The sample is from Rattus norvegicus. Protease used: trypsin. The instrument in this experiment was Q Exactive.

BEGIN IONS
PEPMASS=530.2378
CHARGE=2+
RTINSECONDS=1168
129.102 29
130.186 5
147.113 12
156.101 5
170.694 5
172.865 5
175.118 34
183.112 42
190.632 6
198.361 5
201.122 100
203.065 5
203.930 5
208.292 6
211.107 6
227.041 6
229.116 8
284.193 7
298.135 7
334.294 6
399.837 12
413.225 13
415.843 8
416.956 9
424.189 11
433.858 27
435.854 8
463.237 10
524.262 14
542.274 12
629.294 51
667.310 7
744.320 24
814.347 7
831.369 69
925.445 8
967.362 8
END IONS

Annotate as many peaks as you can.
y1: 175.118
y3: 413.225
y4: 542.274
y5: 629.294
y6: 744.320
y7: 831.369
b2: 229.116
y4-H2O: 524.262
y7-NH3: 814.347
b2-H2O: 211.107
b3-H2O: 298.135
a2: 201.122
int SD: 203.065

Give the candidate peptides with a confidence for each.
EVSDSETHR
Confidence: high
Not ruled out: none close

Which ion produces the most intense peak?
m/z 201.122 is labelled a2, which refers to the first 2 residues (EV), charge 1+, minus CO.

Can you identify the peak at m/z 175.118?
At m/z 175.118 the ion is y1, which denotes the last residue (R), charge 1+.

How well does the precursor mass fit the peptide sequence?
The theoretical m/z is 530.2387, which gives an error of -1.7 ppm.